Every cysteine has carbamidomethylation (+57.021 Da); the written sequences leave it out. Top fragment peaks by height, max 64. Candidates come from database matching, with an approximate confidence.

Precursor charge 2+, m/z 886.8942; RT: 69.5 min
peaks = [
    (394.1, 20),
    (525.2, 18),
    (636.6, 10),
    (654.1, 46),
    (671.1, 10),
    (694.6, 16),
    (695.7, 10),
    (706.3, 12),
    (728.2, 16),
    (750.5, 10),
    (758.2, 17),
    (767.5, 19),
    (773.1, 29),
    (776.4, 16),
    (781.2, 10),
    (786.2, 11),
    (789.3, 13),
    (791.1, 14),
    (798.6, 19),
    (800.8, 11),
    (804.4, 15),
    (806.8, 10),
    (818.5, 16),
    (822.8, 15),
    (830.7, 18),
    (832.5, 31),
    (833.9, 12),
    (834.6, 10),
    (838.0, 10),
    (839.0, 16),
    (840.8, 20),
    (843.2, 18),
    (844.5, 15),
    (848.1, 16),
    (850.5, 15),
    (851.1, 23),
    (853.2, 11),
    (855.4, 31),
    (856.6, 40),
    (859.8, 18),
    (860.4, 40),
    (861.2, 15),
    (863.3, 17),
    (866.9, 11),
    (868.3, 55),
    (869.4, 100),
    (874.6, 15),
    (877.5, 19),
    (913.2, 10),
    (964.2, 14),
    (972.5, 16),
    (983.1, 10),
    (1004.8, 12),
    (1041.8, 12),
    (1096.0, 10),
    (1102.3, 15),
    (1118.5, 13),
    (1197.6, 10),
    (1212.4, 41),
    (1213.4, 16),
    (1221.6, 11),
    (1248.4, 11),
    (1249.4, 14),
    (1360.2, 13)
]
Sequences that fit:
1. ALDNFSQETLEMCSK | near certain, 99%
Formula: C73H117N19O28S2; Calculated mass: 1771.7757 Da; Error: -1.0 ppm; Share of listed intensity explained: 22%; Stretches of unproven order: A1-F5, S6-Q7, C13-K15
Interpreted peaks: {"394.1": "y_3", "525.2": "y_4", "654.1": "y_5", "767.5": "y_6", "776.4": "b_7", "868.3": "y_7", "1102.3": "b_10-NH3", "1212.4": "y_10", "1213.4": "y_10 M+1", "1248.4": "b_11"}

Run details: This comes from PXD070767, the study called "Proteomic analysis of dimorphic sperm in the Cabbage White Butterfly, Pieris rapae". The biological source of the sample is Pieris rapae rapae. The sample: health: wild-caught adult male. Digestion protease: trypsin. Instrument = Orbitrap Fusion Lumos; fragmentation = CID. Fragment masses are of low resolution, good to about 0.5 m/z.